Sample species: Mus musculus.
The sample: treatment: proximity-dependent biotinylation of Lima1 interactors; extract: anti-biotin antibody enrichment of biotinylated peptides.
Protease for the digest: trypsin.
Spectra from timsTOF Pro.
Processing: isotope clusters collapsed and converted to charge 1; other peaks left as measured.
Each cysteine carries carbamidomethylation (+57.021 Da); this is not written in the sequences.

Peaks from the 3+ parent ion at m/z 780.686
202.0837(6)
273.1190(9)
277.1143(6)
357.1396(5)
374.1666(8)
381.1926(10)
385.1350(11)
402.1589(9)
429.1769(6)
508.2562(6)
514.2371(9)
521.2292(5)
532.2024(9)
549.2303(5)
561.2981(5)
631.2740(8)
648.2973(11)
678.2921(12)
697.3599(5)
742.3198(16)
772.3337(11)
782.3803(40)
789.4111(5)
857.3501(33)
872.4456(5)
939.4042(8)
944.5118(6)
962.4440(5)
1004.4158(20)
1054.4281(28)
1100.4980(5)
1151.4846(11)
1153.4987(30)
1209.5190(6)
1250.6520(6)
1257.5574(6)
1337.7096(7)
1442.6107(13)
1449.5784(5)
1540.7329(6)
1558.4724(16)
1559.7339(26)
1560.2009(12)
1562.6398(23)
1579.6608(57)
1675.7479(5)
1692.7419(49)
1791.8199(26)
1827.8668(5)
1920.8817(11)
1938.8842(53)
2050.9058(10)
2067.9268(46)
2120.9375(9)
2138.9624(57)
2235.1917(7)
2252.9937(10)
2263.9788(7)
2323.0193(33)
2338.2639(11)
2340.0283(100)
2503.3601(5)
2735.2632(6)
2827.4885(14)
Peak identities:
514.2371 y4
742.3198 y6
857.3501 y7
429.1769 y7^2
1004.4158 y8
1151.4846 y9
678.2921 y11^2
1442.6107 y12
1579.6608 y13
1692.7419 y14
1791.8199 y15
1938.8842 y16
2067.9268 y17
2138.9624 y18
2252.9937 y19
202.0837 b2
273.1190 b3
402.1589 b4
549.2303 b5
648.2973 b6
2050.9058 b18
1562.6398 y13-NH3
1920.8817 y16-H2O
2120.9375 y18-H2O
385.1350 b4-NH3
532.2024 b5-NH3
631.2740 b6-NH3
374.1666 a4
2340.0283 precursor
Potential peptides:
#1 SNAEFVIHSGFFFDNNSHDR: 99%
Modified residues: none
Formula: C104H142N30O33
Share of listed intensity explained: 64%
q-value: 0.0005
Protein's organism: Mus musculus
Precursor neutral mass: 2339.036 Da
Order not shown by the fragments: G10-F11, S17-H18, D19-R20